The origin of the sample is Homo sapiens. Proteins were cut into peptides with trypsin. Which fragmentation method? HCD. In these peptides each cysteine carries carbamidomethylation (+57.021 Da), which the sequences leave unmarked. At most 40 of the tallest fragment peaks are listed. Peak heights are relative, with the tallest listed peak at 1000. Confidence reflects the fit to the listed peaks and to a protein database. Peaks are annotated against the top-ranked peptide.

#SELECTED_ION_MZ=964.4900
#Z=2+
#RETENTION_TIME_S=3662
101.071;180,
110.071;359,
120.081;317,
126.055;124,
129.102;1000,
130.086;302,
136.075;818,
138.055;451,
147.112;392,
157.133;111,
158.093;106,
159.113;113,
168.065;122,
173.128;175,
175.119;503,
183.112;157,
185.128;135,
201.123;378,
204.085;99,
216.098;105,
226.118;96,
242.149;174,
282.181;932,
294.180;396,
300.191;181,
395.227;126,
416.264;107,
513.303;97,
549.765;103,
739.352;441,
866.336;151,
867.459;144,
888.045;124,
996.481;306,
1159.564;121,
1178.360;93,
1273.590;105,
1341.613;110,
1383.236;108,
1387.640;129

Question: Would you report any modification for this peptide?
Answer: No modifications to list.

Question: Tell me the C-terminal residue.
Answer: K (lysine).

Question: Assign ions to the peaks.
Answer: 129.10 (y1-H2O), 282.18 (b3-H2O), 136.08 (imm Y), 739.35 (y6), 294.18 (y2), 147.11 (y1), 201.12 (b2), 120.08 (imm F), 996.48 (y8), 130.09 (y1-NH3), 300.19 (b3), 101.07 (imm Q), 173.13 (a2), 242.15 (int. LQ), 183.11 (b2-H2O), 867.46 (y7), 1387.64 (y11), 395.23 (y3), 1159.56 (y9), 1273.59 (y10), 216.10 (int. SQ)

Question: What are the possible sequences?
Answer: ISVLQNNYEKSQETFK
Confidence: 99%

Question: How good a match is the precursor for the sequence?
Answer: Theoretical m/z 964.4916; mass error -1.7 ppm.